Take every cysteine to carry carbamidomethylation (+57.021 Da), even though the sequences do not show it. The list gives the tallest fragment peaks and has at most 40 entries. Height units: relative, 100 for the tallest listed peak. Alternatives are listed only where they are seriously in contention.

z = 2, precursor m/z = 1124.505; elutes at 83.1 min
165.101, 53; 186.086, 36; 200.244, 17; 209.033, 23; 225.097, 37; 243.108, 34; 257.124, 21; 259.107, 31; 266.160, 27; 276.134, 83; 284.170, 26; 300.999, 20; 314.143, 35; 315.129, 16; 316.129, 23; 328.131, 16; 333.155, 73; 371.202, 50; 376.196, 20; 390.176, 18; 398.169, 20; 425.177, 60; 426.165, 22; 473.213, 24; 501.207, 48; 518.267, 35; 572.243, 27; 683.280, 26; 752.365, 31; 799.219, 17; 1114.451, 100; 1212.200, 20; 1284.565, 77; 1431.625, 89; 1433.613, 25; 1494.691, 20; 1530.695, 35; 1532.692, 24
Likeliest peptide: FQGANAEVFGISCDSFFSHK
Confidence: 0.99
Close rivals: none
Mods: only the fixed ones; Molecular formula: C101H142N26O31S; Matched intensity: 69%; Backbone bonds with an ion: 10 of 19; Organism: Nitrospira moscoviensis; Residues the ladder does not order: F1-Q2, A4-E7, G10-I11, S12-D14, S15-F16, H19-K20
Labelled peaks: 186.086 (QG internal), 225.097 (SH internal), 243.108 (GAN internal), 257.124 (QGA internal), 259.107 (b2-NH3), 266.160 (y2-H2O), 276.134 (b2), 284.170 (y2), 314.143 (GANA internal), 315.129 (NAE internal), 316.129 (b3-NH3), 333.155 (b3), 371.202 (y3), 501.207 (b5-NH3), 518.267 (y4), 572.243 (b6-NH3), 752.365 (y6), 1114.451 (y9), 1284.565 (y11), 1431.625 (y12), 1530.695 (y13)

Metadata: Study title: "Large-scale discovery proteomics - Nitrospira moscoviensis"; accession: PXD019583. Organism: Nitrospira moscoviensis. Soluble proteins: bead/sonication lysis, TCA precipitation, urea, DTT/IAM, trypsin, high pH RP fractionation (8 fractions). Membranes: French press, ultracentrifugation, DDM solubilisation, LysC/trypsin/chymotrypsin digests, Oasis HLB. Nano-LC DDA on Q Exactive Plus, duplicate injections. Peptides were produced with trypsin as the protease.